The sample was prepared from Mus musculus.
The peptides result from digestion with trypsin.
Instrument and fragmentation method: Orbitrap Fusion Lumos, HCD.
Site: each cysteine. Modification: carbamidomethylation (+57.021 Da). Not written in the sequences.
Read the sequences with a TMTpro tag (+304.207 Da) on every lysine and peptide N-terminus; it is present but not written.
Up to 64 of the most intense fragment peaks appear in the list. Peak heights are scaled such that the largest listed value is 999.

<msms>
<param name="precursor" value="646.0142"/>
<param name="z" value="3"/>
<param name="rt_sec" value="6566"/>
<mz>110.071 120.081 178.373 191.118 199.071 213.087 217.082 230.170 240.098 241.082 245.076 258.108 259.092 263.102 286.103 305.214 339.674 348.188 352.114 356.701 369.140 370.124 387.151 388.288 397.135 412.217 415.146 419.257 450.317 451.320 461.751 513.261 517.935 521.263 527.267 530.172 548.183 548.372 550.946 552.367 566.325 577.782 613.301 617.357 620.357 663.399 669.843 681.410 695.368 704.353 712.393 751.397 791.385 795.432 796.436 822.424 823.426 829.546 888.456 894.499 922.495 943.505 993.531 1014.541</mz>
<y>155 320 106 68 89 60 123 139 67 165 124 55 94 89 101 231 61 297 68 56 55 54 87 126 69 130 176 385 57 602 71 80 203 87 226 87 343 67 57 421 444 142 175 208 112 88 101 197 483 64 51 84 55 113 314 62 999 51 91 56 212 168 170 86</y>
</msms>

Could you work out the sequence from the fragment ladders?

Since the precursor at m/z 646.0142 has charge 3+, its neutral mass is 1935.021 Da.

From a start of water plus a proton (19.018), the y ions read from the C-terminal end:
y1 451.320: +432.302 = K(+304.21)
y2 552.367: +101.047 = T
y3 681.410: +129.043 = E
y4 796.436: +115.026 = D
y5 943.505: +147.069 = F
y6 1014.541: +71.036 = A
Delta (MH+ - last y): 921.49 = residues left unassigned

We read the b series from the N-terminus, starting from a proton (1.007):
b1 419.257: +418.250 = N with the terminal +304.21
b2 566.325: +147.068 = F
b3 695.368: +129.043 = E
b4 823.426: +128.058 = Q
b5 922.495: +99.069 = V
b6 993.531: +71.036 = A

Match: NFEQVAFDETK, calculated mass 1935.023 Da.

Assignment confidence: 99%
Ion assignments: 451.320: y1; 552.367: y2; 681.410: y3; 796.436: y4; 943.505: y5; 1014.541: y6; 419.257: b1; 566.325: b2; 695.368: b3; 823.426: b4; 922.495: b5; 993.531: b6; 663.399: y3-H2O; 795.432: a4; 894.499: a5; 217.082: DE-CO internal; 240.098: EQ-H2O internal; 245.076: DE internal; 258.108: EQ internal; 263.102: FD internal; 120.081: F immonium; 305.214: intact tag